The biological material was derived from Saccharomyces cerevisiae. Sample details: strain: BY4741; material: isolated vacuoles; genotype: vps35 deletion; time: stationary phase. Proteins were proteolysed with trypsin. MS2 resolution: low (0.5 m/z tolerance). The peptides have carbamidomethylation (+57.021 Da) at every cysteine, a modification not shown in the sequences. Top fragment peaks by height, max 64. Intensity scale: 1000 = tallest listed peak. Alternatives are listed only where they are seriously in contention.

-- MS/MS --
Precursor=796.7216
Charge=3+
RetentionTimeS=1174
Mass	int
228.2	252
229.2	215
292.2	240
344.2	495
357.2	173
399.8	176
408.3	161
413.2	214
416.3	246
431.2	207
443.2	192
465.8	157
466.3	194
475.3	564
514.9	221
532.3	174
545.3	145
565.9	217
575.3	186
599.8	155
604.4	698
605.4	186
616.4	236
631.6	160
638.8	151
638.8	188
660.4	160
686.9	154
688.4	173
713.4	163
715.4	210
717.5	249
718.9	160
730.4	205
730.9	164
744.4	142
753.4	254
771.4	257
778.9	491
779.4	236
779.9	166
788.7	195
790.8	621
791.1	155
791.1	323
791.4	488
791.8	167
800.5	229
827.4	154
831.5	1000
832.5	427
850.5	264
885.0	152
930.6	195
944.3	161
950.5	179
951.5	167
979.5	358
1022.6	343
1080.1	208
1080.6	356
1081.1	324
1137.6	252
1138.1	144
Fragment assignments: 475.3 y4, 604.4 y5, 717.5 y6, 831.5 y7, 416.3 y7^2, 930.6 y8, 465.8 y8^2, 850.5 y14^2, 950.5 y16^2, 1022.6 y18^2, 1080.1 y19^2, 1137.6 y20^2, 344.2 b3, 431.2 b4, 575.3 b6, 688.4 b7, 1080.6 b10, 778.9 b14^2, 413.2 b4-H2O, 771.4 b8-H2O, 660.4 a7, 790.8 precursor-H2O^3, 605.4 y5 iso1, 832.5 y7 iso1
Top hit: LDDSGSLTYKDDFVNLESQLK at M+1
ID confidence: 75%
Next best: LDDSGSLTYKDDFVN[Deamidated]LESQLK, 5%; something unlisted, 20%
Precursor neutral mass: 2387.143 Da (M+1 peak)